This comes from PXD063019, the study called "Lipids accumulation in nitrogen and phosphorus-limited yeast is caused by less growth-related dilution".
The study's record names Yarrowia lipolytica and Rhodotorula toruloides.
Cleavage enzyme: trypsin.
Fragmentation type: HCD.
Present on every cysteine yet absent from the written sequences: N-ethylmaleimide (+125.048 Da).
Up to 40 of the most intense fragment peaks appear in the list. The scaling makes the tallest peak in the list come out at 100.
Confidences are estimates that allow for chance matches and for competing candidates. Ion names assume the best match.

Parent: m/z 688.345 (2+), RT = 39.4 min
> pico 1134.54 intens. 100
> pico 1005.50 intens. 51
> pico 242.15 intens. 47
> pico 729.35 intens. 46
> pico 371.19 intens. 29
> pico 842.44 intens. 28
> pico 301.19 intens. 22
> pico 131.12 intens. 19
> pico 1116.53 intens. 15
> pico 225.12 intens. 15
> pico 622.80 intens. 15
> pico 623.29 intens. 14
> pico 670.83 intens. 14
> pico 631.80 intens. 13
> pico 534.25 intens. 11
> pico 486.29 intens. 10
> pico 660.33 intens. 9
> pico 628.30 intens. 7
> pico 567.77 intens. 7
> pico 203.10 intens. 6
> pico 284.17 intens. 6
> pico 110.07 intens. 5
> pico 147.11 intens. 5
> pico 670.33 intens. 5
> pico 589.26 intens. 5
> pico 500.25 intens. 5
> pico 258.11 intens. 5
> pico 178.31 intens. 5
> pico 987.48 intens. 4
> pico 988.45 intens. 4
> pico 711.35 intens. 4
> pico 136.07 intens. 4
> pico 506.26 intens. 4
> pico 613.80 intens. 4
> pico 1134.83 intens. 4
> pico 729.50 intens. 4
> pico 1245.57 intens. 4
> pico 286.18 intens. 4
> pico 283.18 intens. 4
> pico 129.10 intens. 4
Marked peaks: y1 +K = 147.11 | y2 +H = 284.17 | y4 +ES = 500.25 | y5 +Q = 628.30 | y6 +T = 729.35 | y7 +I = 842.44 | y9 +EY = 1134.54 | y9^2 = 567.77 | y10^2 +Q = 631.80 | b2 +LQ = 242.15 | b3 +E = 371.19 | b4 +Y = 534.25 | b8 = 1005.50 | y1-H2O = 129.10 | y6-H2O = 711.35 | y9-H2O = 1116.53 | y10-NH3 = 1245.57 | y10-H2O^2 = 622.80 | y10-NH3^2 = 623.29 | b2-NH3 = 225.12 | b8-H2O = 987.48 | b8-NH3 = 988.45 | a4 = 506.26 | QE internal = 258.11 | immonium H = 110.07 | immonium Y = 136.07
Proposed sequence: LQEYITQESHK, 0.99
Modified residues: none | Monoisotopic mass: 1374.6779 Da | Backbone bonds with an ion: 10 of 10 | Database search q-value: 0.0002 | Neutral mass: 1374.675 Da | Termini: one end was not made by the enzyme | Order not shown by the fragments: none